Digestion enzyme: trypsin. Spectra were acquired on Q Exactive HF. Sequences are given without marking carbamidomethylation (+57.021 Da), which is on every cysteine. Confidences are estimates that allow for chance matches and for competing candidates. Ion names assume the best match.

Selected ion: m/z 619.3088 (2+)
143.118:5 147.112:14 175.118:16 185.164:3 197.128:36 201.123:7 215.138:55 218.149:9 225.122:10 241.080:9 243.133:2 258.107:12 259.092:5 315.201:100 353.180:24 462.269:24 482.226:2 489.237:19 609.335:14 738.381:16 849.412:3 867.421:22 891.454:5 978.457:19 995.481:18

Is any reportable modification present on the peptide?
The answer is no.

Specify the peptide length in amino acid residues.
10 amino acid residues.

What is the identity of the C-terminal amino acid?
K, that is, lysine.

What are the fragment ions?
147.11 y1 +K; 218.15 y2 +A; 315.20 y3 +P; 462.27 y4 +F; 609.34 y5 +F; 738.38 y6 +E; 867.42 y7 +E; 995.48 y8 +Q; 243.13 b2 +EI; 201.12 y2-NH3; 849.41 y7-H2O; 978.46 y8-NH3; 489.24 y8-H2O^2; 225.12 b2-H2O; 353.18 b3-H2O; 482.23 b4-H2O; 215.14 a2; 241.08 internal EE-H2O; 258.11 internal QE; 259.09 internal EE

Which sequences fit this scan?
EIQEEFFPAK, high